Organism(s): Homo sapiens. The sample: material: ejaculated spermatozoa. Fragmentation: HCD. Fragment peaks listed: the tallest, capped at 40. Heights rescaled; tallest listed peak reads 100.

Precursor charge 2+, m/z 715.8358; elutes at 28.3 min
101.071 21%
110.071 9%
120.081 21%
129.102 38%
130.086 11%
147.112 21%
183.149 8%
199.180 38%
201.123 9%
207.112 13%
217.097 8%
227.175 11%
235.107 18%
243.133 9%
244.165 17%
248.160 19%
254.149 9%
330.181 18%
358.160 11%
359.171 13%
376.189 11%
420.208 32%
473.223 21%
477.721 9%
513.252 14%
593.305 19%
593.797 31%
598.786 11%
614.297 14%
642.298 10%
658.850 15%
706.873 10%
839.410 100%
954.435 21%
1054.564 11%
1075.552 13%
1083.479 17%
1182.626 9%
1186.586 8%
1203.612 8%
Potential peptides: {"FSLEDPQTHSNR": "99%"}
Modifications: none
Chemical formula: C60H91N19O22
Monoisotopic mass: 1429.6586 Da
Error: -1.1 ppm
Intensity explained: 54%
Species: Homo sapiens
Peak identities: [(376.189, "y3"), (513.252, "y4"), (614.297, "y5"), (839.410, "y7"), (420.208, "y7(2+)"), (954.435, "y8"), (477.721, "y8(2+)"), (1083.479, "y9"), (598.786, "y10(2+)"), (642.298, "y11(2+)"), (235.107, "b2"), (217.097, "b2-18"), (330.181, "b3-18"), (207.112, "a2"), (201.123, "internal SL"), (243.133, "internal LE"), (358.160, "internal LED"), (101.071, "Imm-Q"), (110.071, "Imm-H"), (120.081, "Imm-F")]